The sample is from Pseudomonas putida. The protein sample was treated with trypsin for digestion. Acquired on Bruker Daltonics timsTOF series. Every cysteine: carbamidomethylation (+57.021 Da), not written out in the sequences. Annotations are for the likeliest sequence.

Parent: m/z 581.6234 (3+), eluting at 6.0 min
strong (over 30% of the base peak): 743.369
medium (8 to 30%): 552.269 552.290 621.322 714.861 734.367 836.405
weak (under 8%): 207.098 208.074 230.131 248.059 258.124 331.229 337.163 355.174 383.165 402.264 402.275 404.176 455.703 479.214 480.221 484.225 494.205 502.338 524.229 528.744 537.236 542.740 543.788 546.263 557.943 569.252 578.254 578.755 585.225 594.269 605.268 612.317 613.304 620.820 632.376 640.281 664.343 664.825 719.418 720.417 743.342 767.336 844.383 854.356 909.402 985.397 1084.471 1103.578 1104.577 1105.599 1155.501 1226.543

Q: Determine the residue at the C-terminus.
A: That is lysine (K).

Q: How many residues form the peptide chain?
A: A total of 17 residues.

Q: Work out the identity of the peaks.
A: y3 (331.229); y4 (402.275); y6 (632.376); y7 (719.418); y11 (1103.578); y11(2+) (552.290); y12(2+) (620.820); y13(2+) (664.343); y14(2+) (714.861); y15(2+) (743.369); y16(2+) (836.405); y16(3+) (557.943); b2 (258.124); b6 (640.281); y11-17(2+) (543.788); y12-17(2+) (612.317); y15-18(2+) (734.367); a2 (230.131); GTSH internal (383.165); y12(2+) M+1 (621.322)

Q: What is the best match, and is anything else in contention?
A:
- AWGTSHPGTESMVAALK, probability 0.99